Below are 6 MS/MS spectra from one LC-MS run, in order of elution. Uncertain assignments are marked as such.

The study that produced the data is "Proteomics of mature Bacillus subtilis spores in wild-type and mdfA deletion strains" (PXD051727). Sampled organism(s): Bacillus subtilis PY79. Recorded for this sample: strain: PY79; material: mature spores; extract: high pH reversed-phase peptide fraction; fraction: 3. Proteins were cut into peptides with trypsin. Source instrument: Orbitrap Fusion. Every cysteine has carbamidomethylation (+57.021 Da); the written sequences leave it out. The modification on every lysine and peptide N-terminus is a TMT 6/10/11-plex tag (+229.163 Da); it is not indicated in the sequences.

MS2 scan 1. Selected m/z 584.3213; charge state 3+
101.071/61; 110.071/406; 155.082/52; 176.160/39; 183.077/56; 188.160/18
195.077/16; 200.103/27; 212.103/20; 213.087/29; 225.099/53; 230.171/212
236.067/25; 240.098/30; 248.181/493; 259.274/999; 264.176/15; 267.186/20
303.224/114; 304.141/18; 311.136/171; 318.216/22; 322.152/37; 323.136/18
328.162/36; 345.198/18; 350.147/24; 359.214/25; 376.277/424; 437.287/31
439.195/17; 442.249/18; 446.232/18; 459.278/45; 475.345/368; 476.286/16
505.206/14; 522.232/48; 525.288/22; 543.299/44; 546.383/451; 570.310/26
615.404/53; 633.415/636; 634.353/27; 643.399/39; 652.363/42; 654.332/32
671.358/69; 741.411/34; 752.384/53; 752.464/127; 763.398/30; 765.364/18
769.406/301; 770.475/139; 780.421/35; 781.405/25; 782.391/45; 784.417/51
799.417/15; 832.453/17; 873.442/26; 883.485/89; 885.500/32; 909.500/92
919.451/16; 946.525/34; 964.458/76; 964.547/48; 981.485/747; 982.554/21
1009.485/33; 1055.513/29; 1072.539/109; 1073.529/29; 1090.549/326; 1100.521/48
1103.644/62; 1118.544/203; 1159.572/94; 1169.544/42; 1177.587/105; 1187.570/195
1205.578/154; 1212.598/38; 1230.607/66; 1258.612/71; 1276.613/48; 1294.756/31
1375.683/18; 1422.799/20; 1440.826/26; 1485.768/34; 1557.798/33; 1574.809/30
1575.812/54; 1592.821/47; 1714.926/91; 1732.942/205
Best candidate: Q(-nh3)AQQTPDHSAVK - 0.25; alternatively QAQ(-nh3)QTPDHSAVK - 0.25; alternatively QAQQ(-nh3)TPDHSAVK - 0.25
The doubt is over which residue is modified.
Precursor neutral mass: 1749.942 Da
Matched peaks (best match): 981.49: b7+, 633.42: y4+, 546.38: y3+, 376.28: y1+, 110.07: imm. H, 475.35: y2+, 1090.55: a8+, 769.41: b5+, 230.17: tag ion, 1118.54: b8+, 1187.57: b9-H2O+, 1205.58: b9+, 770.48: y5+, 752.46: y5-H2O+, 1177.59: a9+, 964.46: b7-NH3+, 1258.61: b10-H2O+, 101.07: imm. Q, 615.40: y4-H2O+, 752.38: b5-NH3+, 225.10: int. HS, 1276.61: b10+, 964.55: y7-H2O+, 328.16: int. AQQ, 741.41: a5+, 885.50: y6+, 213.09: int. PD, 200.10: int. AQ, 350.15: int. PDH, 982.55: y7+, 1375.68: b11+

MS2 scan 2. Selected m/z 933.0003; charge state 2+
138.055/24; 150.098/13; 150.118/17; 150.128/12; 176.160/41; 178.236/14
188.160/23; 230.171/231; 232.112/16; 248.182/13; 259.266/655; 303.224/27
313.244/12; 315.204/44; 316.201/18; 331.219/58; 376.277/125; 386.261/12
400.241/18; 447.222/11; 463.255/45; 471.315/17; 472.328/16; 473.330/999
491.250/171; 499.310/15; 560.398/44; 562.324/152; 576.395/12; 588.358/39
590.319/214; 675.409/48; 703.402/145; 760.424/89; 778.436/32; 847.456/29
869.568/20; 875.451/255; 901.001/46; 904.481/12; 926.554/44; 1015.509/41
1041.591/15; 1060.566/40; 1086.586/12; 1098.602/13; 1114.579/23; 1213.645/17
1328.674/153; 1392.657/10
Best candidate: TCVIGN(deam)GM(ox)VVDPK - 0.99
Calculated monoisotopic mass: 1863.9840 Da | Bonds covered: 9 of 12 | Taxon: Bacillus subtilis | Precursor neutral mass: 1863.986 Da
Matched peaks: 473.33: y2+, 875.45: b6+, 230.17: tag ion, 590.32: b3+, 491.25: b2+, 1328.67: b11-CH4SO+, 562.32: a3+, 703.40: b4+, 376.28: y1+, 760.42: b5+, 331.22: b1+, 675.41: a4+, 901.00: parent-CH4SO++, 463.26: a2+, 926.55: y7-CH4SO+, 1015.51: b8-CH4SO+, 588.36: y3+, 847.46: a6+, 303.22: a1+, 1114.58: b9-CH4SO+, 1213.65: b10-CH4SO+, 1098.60: y9-CH4SO+

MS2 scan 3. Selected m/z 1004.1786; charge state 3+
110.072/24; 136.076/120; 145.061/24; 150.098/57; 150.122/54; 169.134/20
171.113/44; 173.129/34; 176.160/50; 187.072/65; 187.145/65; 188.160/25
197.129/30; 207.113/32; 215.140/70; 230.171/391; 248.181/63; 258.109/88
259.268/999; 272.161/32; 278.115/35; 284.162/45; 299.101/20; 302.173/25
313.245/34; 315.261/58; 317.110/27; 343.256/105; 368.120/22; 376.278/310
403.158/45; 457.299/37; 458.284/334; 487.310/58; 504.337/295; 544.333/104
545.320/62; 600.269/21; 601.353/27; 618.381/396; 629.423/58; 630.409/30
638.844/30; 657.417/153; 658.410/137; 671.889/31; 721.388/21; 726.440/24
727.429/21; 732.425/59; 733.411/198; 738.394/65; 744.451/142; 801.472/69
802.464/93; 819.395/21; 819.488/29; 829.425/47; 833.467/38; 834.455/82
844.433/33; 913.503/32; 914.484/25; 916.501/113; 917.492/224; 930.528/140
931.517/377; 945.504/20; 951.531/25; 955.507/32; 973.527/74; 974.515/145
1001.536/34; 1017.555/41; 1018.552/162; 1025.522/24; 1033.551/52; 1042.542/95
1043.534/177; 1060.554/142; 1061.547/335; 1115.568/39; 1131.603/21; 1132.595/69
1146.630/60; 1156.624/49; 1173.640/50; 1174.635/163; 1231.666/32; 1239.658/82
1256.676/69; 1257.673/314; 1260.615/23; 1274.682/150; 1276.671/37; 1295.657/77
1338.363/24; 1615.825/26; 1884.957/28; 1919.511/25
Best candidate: INSISGN(deam)GSITIGEAAYNSPTN(deam)NQK - 0.98
Calculated monoisotopic mass: 3009.5297 Da | Bonds covered: 20 of 24 | Taxon: Bacillus subtilis | Precursor neutral mass: 3009.514 Da
Matched peaks: 618.38: y3+, 230.17: tag ion, 931.52: y6+, 1257.67: b11-NH3+, 376.28: y1+, 504.34: y2+, 733.41: y4+, 1043.53: b9-NH3+, 1018.55: y7+, 657.42: b4+, 1274.68: b11+, 744.45: b5+, 1060.55: b9+, 136.08: imm. Y, 916.50: b7+, 343.26: b1+, 544.33: b3+, 1042.54: b9-H2O+, 258.11: int. GEA, 834.46: y5+, 1295.66: y9+, 973.53: b8+, 215.14: int. IT, 1256.68: b11-H2O+, 801.47: b6+, 1132.60: y8+, 187.07: int. GE, 187.15: int. IT-CO, 487.31: y2-NH3+, 315.26: a1+, 629.42: a4+, 1173.64: b10+, 1156.62: b10-NH3+, 284.16: int. SIT-H2O, 171.11: int. IG, 1115.57: y8-NH3+, 457.30: b2+, 278.12: int. YN, 272.16: int. TIG, 955.51: b8-H2O+, 913.50: y6-H2O+, 197.13: int. IT-H2O, 601.35: y3-NH3+, 317.11: int. SGN(deam)G, 302.17: int. SIT, 914.48: y6-NH3+, 726.44: b5-H2O+, 145.06: int. SG, 727.43: b5-NH3+

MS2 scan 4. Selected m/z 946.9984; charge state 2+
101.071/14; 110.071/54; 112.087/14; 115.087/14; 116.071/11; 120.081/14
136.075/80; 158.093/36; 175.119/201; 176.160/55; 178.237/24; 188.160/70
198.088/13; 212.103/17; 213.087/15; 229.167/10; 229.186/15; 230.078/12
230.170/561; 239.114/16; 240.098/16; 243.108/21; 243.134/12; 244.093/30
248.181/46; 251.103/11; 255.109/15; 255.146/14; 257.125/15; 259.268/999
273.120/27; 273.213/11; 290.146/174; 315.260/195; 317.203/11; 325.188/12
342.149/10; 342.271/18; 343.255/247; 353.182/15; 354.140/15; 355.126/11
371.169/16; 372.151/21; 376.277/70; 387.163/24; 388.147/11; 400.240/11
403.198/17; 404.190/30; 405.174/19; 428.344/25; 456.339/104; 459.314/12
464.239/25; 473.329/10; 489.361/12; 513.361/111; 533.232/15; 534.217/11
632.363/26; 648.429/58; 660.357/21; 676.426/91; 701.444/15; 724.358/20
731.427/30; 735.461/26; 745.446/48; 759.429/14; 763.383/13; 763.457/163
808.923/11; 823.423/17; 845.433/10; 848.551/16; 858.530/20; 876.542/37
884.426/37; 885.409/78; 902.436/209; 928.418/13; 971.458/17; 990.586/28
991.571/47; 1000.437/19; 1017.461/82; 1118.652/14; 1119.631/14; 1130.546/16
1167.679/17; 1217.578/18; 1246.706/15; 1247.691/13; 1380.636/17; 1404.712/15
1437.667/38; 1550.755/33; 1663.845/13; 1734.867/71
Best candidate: LLGYSIN(deam)QQIENDR - 0.99
Calculated monoisotopic mass: 1891.9842 Da | Bonds covered: 13 of 13 | Taxon: Bacillus subtilis | Precursor neutral mass: 1891.982 Da
Matched peaks: 230.17: tag ion, 343.26: b1+, 902.44: y7+, 175.12: y1+, 315.26: a1+, 290.15: y2+, 763.46: b5+, 513.36: b3+, 456.34: b2+, 676.43: b4+, 1017.46: y8+, 136.08: imm. Y, 885.41: y7-NH3+, 648.43: a4+, 745.45: b5-H2O+, 991.57: b7+, 1437.67: y12+, 876.54: b6+, 884.43: y7-H2O+, 158.09: y1-NH3+, 1550.76: y13+, 404.19: y3+, 244.09: int. N(deam)Q, 273.12: y2-NH3+, 735.46: a5+, 428.34: a2+, 387.16: y3-NH3+, 372.15: int. N(deam)QQ, 858.53: b6-H2O+, 1000.44: y8-NH3+, 1217.58: y10+, 1380.64: y11+, 848.55: a6+, 1130.55: y9+, 257.13: int. QQ, 533.23: y4+, 1119.63: b8+, 101.07: imm. Q, 112.09: imm. R-NH3, 1247.69: b9+, 230.08: int. ND, 243.13: int. IE, 251.10: int. YS

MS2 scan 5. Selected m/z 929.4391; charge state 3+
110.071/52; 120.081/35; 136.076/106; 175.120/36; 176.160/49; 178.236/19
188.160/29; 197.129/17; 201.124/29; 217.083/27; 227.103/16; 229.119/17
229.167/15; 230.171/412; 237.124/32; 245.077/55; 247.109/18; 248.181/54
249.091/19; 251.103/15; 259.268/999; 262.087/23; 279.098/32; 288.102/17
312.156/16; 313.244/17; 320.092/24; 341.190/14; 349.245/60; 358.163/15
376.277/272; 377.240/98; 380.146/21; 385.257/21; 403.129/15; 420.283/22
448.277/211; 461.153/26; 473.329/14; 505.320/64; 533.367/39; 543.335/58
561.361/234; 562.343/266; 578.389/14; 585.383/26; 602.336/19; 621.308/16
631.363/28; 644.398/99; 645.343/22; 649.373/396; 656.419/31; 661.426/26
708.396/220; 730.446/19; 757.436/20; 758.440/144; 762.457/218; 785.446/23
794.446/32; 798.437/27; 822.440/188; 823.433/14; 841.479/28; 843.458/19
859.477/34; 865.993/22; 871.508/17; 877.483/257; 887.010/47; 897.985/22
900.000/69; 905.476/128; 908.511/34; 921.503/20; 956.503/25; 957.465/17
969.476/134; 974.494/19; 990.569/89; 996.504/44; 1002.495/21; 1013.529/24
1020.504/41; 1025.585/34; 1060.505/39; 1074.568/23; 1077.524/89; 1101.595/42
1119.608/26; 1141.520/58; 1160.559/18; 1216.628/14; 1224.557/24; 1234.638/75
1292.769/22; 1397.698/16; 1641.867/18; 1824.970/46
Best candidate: FALM(diox)NMDGM(ox)TYDELDLSGEK - 0.55; alternatively FALMNM(diox)DGM(ox)TYDELDLSGEK - 0.30
The doubt is over which residue is modified.
Taxon: Bacillus subtilis | Precursor neutral mass: 2785.295 Da
Matched peaks (best match): 230.17: tag ion, 649.37: y4+, 376.28: y1+, 562.34: y3+, 877.48: y6+, 561.36: b3+, 762.46: y5+, 448.28: b2+, 969.48: b6+, 136.08: imm. Y, 377.24: b1+, 990.57: y7+, 1234.64: y9+, 505.32: y2+, 349.25: a1+, 1141.52: b8+, 245.08: int. DE, 1101.60: y8-H2O+, 533.37: a3+, 120.08: imm. F, 859.48: y6-H2O+, 279.10: int. YD, 201.12: int. LS, 631.36: y4-H2O+, 217.08: int. DE-CO, 1119.61: y8+, 1224.56: b9-CH4SO+, 320.09: int. DGM(ox), 420.28: a2+, 380.15: int. TYD, 249.09: int. M(ox)T, 229.12: int. LD, 1397.70: y10+, 358.16: int. DEL, 251.10: int. YD-CO, 1216.63: y9-H2O+

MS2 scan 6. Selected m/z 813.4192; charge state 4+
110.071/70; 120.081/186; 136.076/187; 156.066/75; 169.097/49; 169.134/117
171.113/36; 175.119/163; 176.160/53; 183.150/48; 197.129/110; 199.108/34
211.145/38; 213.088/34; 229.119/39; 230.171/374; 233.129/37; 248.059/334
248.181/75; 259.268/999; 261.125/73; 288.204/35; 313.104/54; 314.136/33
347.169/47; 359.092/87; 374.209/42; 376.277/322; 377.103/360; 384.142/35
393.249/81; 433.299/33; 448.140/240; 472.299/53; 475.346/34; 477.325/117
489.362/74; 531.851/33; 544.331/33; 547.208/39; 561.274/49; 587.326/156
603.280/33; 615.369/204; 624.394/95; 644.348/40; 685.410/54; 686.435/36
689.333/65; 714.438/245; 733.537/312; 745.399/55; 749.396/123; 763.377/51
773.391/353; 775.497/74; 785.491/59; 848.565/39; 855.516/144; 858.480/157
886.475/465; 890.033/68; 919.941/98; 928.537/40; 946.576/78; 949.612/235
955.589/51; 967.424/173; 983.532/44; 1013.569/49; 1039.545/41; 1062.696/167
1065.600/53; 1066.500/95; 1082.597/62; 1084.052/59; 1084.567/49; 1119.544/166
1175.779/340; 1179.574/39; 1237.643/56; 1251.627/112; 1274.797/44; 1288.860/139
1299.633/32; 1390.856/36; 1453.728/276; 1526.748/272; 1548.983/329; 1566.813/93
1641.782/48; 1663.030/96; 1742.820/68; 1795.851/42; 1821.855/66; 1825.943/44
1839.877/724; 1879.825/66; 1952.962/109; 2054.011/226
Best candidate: ELDGELPVLTLPTDYSRPAVQTFEGDR at M+3 - 0.90
Calculated monoisotopic mass: 3246.6611 Da | Bonds covered: 12 of 26 | Taxon: Bacillus subtilis | Precursor neutral mass: 3249.648 Da (M+3 peak)
Matched peaks: 886.48: b6+, 230.17: tag ion, 773.39: b5+, 136.08: imm. Y, 120.08: imm. F, 1119.54: y10+, 175.12: y1+, 858.48: a6+, 587.33: b3+, 919.94: y16++, 1821.86: y16-NH3+, 1082.60: b8+, 745.40: a5+, 472.30: b2+, 763.38: y13++, 347.17: y3+, 983.53: b7+, 644.35: b4+